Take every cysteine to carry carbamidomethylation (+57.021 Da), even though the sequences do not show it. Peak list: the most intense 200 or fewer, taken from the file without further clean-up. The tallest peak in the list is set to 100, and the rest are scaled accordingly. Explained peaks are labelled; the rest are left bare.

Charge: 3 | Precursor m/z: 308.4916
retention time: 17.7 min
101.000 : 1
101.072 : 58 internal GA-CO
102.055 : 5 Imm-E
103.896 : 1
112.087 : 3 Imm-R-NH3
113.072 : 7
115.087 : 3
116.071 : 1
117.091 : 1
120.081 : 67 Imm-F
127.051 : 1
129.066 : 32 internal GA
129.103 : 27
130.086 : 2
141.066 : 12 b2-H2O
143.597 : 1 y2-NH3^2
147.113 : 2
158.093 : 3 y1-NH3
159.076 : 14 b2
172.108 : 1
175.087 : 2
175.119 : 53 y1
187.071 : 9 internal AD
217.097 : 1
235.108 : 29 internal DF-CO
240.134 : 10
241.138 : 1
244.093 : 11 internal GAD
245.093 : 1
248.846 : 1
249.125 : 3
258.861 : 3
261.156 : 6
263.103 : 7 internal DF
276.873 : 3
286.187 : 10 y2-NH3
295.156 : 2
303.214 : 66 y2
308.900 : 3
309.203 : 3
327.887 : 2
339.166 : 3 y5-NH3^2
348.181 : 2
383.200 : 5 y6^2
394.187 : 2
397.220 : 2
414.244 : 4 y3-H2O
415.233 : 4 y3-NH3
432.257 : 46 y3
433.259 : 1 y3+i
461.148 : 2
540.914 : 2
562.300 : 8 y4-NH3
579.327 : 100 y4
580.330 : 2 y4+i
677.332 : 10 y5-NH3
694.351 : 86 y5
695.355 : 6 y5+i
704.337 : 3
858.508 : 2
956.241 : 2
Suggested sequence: TGADFEKR
Reliability: secure, 99%
Competing matches: none in contention
Modifications: none
Share of listed intensity explained: 86%
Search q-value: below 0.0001
Precursor neutral mass: 922.453 Da
Order taken from the database: T1-G2

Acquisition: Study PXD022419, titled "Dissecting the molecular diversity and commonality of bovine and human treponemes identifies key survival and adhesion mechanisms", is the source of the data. Sample details: material: cell pellet. Peptides were generated by digestion with trypsin. Instrument = Q Exactive.